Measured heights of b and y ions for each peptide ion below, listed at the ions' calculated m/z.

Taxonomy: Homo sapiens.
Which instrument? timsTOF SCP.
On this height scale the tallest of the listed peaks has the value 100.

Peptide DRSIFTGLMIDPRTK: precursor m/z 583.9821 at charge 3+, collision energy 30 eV
m=430.737 h=26.9 (y7^2)
m=501.314 h=100.0 (y4)
m=616.341 h=52.6 (y5)
m=720.367 h=16.0 (b6)
m=777.389 h=54.5 (b7)
m=817.956 h=39.1 (y14^2)
m=860.466 h=52.6 (y7)
m=890.473 h=46.8 (b8)
m=1021.514 h=30.8 (b9)
m=1131.619 h=15.4 (y10)

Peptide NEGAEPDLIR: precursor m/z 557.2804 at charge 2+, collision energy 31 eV
m=244.093 h=31.7 (b2)
m=301.114 h=100.0 (b3)
m=516.314 h=40.5 (y4)
m=613.367 h=78.6 (y5)
m=742.409 h=22.2 (y6)
m=813.446 h=15.9 (y7)
m=870.468 h=70.7 (y8)

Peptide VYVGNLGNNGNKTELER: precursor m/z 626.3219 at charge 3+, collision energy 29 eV
m=263.139 h=11.7 (b2)
m=304.162 h=27.4 (y2)
m=362.207 h=22.8 (b3)
m=417.246 h=25.4 (y3)
m=587.794 h=28.9 (y10^2)
m=616.305 h=24.6 (y11^2)
m=646.356 h=2.8 (b6)
m=647.336 h=3.6 (y5)
m=672.847 h=52.3 (y12^2)
m=729.868 h=21.6 (y13^2)
m=730.860 h=23.6 (b14^2)
m=758.379 h=93.7 (y14^2)
m=807.913 h=100.0 (y15^2)
m=889.445 h=21.1 (y16^2)
m=946.495 h=15.5 (y8)